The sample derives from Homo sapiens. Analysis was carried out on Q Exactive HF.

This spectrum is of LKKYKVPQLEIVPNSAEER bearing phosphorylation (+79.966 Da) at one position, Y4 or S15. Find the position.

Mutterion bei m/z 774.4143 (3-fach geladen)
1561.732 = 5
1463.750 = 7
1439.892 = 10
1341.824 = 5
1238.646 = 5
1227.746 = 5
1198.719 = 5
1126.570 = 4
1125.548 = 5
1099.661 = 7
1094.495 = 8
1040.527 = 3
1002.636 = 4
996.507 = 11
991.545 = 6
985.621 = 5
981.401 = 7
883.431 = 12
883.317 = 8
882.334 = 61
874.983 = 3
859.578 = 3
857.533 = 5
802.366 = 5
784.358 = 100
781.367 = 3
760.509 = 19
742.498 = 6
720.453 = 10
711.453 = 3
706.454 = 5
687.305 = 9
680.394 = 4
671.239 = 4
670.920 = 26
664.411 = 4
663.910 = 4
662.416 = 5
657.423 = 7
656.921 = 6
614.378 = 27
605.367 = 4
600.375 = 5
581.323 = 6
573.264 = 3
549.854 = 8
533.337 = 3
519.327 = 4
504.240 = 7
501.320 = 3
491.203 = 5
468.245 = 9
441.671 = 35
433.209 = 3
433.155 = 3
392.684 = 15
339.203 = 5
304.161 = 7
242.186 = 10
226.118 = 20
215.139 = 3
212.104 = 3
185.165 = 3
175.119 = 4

The residue carrying it is S15: LKKYKVPQLEIVPNS[Phospho]AEER. The assignment to S15 agrees with y7^2 at 441.671, b10^2 at 614.378 and y7 at 882.334, while the assignment to Y4 does not.

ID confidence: almost certain, 99%
Annotation: y1 = 175.12 | internal-PN = 212.10 | internal-PQ = 226.12 | b2 = 242.19 | y2 = 304.16 | internal-PQL = 339.20 | y7-H3PO4^2 = 392.68 | y7-NH3^2 = 433.16 | y3 = 433.21 | y7^2 = 441.67 | internal-PQLE = 468.25 | y8^2 = 491.20 | y4 = 504.24 | internal-KYKV = 519.33 | b4 = 533.34 | b9^2 = 549.85 | y5-H3PO4 = 573.26 | internal-PQLEI = 581.32 | b10-H2O^2 = 605.37 | b10^2 = 614.38 | b11^2 = 670.92 | y5 = 671.24 | internal-PQLEIV = 680.39 | y6-H3PO4 = 687.31 | b12-H2O^2 = 711.45 | b12^2 = 720.45 | b6-H2O = 742.50 | b6 = 760.51 | y13^2 = 781.37 | y7-H3PO4 = 784.36 | y7 = 882.33 | y8-H3PO4 = 883.43 | y8 = 981.40 | b8 = 985.62 | y17-H3PO4^2 = 991.55 | y9-H3PO4 = 996.51 | y17^2 = 1040.53 | y9 = 1094.50 | y10-H3PO4 = 1125.55 | y10-H3PO4 iso1 = 1126.57 | b10 = 1227.75 | y11-H3PO4 = 1238.65 | b12 = 1439.89 | y13-H3PO4 = 1463.75 | y13 = 1561.73